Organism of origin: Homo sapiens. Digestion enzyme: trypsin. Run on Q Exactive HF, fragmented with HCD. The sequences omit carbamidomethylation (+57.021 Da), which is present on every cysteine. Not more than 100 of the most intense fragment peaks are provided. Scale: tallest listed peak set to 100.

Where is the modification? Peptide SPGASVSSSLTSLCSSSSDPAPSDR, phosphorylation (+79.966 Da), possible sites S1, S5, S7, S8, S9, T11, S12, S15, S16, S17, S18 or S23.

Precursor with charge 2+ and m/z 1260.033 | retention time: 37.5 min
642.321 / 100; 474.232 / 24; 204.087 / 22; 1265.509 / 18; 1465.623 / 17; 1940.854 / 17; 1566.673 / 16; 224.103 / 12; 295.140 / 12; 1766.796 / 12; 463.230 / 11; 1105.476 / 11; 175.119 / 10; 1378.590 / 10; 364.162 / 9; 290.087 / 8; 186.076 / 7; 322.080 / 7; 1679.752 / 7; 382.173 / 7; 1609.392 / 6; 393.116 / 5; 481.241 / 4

The site turns out to be S1: S[Phospho]PGASVSSSLTSLCSSSSDPAPSDR. With the modification on S1 there is a fit to b_3 at 322.080 and b_4 at 393.116; with it on S5 there is not. There is a fit between b_3 at 322.080, b_4 at 393.116 and y_19 at 1940.854 and S1, and none between b_3 at 322.080, b_4 at 393.116 and y_19 at 1940.854 and S7. Fits S1, not S8: b_3 at 322.080, b_4 at 393.116 and y_19 at 1940.854.

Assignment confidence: 99%
Identified fragments: {"175.119": "y_1", "224.103": "b_3-H3PO4", "295.140": "b_4-H3PO4", "322.080": "b_3", "382.173": "b_5-H3PO4", "393.116": "b_4", "474.232": "y_4", "481.241": "b_6-H3PO4", "642.321": "y_6", "1105.476": "y_11", "1265.509": "y_12", "1378.590": "y_13", "1465.623": "y_14", "1566.673": "y_15", "1679.752": "y_16", "1766.796": "y_17", "1940.854": "y_19"}